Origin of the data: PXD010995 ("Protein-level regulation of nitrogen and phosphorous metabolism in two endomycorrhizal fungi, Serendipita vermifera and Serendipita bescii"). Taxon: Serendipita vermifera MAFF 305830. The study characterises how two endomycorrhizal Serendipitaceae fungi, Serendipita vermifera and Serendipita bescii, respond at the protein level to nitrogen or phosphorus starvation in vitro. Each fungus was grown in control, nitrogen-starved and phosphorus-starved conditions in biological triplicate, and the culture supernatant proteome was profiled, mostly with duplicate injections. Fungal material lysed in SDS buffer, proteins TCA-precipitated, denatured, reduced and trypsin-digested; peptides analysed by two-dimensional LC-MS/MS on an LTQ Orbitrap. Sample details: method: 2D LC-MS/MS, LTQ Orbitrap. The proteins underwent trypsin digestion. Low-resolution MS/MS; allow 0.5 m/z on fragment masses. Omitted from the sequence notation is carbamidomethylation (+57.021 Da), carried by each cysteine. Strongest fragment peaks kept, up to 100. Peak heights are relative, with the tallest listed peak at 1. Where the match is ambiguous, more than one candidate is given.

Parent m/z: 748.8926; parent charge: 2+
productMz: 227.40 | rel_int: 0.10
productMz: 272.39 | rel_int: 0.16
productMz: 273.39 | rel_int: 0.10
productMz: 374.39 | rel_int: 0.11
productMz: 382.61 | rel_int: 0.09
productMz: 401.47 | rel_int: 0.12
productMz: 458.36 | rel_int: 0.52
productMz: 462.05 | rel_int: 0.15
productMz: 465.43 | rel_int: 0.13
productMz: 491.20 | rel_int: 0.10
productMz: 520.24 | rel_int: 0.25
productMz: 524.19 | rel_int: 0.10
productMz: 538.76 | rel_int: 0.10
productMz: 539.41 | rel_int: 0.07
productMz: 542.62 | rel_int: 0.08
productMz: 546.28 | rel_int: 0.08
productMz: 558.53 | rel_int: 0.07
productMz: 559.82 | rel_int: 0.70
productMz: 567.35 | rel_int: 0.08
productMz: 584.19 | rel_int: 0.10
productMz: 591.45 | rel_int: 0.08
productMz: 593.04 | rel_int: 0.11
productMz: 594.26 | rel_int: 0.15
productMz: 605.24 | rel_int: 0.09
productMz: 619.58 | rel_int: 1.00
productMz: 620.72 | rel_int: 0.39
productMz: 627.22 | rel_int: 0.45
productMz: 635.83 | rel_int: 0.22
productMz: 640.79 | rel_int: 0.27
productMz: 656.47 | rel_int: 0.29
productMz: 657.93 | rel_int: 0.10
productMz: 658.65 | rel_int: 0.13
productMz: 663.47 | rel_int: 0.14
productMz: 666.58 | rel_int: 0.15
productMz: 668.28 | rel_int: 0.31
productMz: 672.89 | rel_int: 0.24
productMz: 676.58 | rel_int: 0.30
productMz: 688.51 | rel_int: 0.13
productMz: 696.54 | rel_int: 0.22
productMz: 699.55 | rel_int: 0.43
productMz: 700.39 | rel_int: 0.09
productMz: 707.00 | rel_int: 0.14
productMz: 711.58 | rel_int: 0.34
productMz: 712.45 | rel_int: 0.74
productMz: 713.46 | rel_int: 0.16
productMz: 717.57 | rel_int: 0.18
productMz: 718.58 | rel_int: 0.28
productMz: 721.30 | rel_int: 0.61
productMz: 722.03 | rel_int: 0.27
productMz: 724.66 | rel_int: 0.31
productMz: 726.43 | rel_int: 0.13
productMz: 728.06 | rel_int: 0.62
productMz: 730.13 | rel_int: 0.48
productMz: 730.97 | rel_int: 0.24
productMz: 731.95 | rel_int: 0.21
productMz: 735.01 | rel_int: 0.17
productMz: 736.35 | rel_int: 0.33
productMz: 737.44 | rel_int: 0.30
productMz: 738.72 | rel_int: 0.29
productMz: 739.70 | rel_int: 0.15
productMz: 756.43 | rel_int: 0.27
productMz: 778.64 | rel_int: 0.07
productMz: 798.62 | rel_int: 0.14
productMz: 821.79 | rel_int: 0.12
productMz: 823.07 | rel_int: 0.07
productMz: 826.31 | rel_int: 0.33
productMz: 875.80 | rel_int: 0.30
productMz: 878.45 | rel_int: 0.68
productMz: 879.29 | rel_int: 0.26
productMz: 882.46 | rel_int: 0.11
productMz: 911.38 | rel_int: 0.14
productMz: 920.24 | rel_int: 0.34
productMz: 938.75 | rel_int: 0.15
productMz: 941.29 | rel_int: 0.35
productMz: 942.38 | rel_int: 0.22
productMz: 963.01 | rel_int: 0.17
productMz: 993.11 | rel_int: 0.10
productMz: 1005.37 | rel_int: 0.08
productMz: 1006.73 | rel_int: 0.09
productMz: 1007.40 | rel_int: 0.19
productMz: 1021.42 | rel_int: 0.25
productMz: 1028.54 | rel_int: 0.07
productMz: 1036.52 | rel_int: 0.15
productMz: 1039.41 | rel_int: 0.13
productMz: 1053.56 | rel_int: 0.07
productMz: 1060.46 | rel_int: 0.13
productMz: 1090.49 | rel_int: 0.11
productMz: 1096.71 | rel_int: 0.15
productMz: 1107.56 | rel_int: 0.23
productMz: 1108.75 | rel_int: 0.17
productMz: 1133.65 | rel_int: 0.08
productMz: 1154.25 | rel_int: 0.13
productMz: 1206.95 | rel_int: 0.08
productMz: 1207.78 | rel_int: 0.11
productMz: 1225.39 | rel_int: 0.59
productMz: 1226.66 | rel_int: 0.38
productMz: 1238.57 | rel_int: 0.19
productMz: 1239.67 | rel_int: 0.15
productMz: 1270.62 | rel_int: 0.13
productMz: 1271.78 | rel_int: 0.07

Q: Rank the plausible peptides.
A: ILYTQGYVTGEPR
Conf.: 0.99

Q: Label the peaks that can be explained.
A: 227.40 is b2+, 272.39 is y2+, 401.47 is y3+, 458.36 is y4+, 491.20 is b4+, 591.45 is a5+, 619.58 is b5+, 620.72 is b5+ 13C, 658.65 is y6+ or b6-H2O+, 676.58 is b6+, 878.45 is y8+, 879.29 is y8+ 13C, 938.75 is b8+, 1006.73 is y9+, 1096.71 is b10+, 1107.56 is y10+, 1108.75 is y10+ 13C, 1207.78 is b11-H2O+, 1270.62 is y11+, 1271.78 is y11+ 13C